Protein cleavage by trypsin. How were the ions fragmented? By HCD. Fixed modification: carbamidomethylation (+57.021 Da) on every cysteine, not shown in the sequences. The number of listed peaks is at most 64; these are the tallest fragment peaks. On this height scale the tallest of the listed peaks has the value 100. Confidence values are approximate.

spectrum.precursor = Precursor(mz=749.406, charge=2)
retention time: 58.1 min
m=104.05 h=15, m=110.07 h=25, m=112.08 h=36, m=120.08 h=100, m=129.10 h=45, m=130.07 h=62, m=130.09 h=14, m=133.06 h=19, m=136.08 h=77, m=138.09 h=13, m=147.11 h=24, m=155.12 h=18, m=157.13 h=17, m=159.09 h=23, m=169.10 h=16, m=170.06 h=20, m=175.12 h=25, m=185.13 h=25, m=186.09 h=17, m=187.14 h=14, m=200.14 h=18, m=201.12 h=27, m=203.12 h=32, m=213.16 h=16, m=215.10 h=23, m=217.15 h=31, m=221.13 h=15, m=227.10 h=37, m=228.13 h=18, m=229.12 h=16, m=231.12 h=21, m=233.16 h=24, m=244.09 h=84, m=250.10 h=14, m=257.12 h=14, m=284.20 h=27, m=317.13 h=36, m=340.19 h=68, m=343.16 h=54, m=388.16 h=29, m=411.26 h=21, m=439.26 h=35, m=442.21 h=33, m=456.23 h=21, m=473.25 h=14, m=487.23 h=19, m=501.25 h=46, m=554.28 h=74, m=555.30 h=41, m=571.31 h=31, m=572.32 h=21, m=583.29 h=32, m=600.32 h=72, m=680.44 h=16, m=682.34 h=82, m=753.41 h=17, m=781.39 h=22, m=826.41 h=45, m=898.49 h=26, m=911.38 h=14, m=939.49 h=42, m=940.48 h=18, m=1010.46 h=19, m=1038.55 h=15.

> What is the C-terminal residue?
V, valine.

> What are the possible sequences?
VMGQALPELVDQVV
Assignment confidence: secure, 99%
Alternative assignments: none in contention

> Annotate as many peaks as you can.
104.05 (imm. M), 203.12 (a2), 217.15 (y2), 231.12 (b2), 487.23 (b5), 572.32 (a6), 583.29 (b6-NH3), 600.32 (b6), 826.41 (b8), 898.49 (y8), 939.49 (b9)